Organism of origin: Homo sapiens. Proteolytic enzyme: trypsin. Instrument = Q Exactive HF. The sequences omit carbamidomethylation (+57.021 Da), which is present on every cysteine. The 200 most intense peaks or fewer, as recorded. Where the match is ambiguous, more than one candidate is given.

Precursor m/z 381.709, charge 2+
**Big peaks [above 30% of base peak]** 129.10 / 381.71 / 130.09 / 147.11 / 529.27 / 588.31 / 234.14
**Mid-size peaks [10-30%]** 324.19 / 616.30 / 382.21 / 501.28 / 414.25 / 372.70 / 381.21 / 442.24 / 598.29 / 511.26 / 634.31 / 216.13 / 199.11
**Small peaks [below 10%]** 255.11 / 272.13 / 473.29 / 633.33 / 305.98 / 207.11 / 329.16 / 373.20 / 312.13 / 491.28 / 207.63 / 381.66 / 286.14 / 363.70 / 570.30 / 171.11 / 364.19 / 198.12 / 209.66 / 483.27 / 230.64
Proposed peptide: DRGLSSK
Match probability: 99%
Modifications: none
Molecular formula: C30H55N11O12
Intensity explained: 85%
Neutral mass: 761.403 Da
Peak labels: y1-18 129.10, y1-17 130.09, y1 147.11, GL internal 171.11, y2-18 216.13, y2 234.14, b2-17 255.11, b2 272.13, b3-17 312.13, y6(2+) 324.19, b3 329.16, prec-18(2+) 372.70, prec(2+) 381.71, prec(2+) iso1 382.21, a4 414.25, b4 442.24, a5 501.28, b5-18 511.26, b5 529.27, a6 588.31, b6-18 598.29, b6 616.30